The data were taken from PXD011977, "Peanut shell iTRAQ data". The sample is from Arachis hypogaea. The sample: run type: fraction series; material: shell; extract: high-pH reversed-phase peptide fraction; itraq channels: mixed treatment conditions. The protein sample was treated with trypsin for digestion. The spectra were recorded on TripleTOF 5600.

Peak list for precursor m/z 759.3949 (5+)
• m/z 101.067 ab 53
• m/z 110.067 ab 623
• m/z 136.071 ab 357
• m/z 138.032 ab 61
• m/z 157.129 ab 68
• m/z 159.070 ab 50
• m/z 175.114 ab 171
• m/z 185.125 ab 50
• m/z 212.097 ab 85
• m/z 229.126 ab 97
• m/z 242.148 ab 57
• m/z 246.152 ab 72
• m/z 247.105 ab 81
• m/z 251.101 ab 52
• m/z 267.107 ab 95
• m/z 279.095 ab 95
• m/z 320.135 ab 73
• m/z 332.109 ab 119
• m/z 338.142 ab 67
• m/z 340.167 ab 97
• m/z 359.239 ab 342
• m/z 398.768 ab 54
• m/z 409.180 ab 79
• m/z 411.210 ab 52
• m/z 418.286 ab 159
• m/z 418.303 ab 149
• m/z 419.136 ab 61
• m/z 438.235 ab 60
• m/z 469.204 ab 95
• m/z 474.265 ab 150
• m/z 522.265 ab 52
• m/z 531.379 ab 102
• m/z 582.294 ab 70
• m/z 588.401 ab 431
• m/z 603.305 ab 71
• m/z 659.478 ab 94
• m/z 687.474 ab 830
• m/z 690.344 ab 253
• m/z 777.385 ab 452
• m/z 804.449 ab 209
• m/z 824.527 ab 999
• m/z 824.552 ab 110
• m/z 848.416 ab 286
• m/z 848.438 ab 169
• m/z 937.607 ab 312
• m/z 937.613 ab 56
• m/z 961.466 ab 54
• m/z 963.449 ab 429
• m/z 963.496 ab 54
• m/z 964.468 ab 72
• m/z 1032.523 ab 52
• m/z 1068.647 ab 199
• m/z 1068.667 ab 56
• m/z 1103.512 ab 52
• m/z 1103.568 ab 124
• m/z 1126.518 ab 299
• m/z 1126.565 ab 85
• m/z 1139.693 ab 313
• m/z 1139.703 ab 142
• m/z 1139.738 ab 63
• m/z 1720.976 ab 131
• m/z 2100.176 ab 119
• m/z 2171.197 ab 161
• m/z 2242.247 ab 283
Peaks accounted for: 246.152 y2, 359.239 y3, 474.265 y4, 603.305 y5, 690.344 y6, 777.385 y7, 848.416 y8, 963.449 y9, 1126.518 y10, 418.303 b1, 531.379 b2, 588.401 b3, 687.474 b4, 824.527 b5, 937.613 b6, 1068.647 b7, 1139.693 b8, 804.449 b13²⁺, 1720.976 b14, 2100.176 b17, 2171.197 b18, 2242.247 b19, 229.126 y2-NH3, 659.478 a4, 242.148 internal-LQ, 332.109 internal-SED, 469.204 internal-PNAGE
Proposed peptide: [+304.2054]-ILGVHIMAPNAGELIHEAAIALQYDASSEDIAR - confident, 99%
Mods: an iTRAQ 8-plex tag on the N-terminus; Calculated monoisotopic mass: 3791.9823 Da; Precursor mass error: -11.6 ppm; Explained intensity: 63%; Bonds covered: 22 of 32; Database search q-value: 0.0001; Observed mass: 3791.938 Da; Residues the ladder does not order: P9-E13, I15-E17, I20-Q23, A32-R33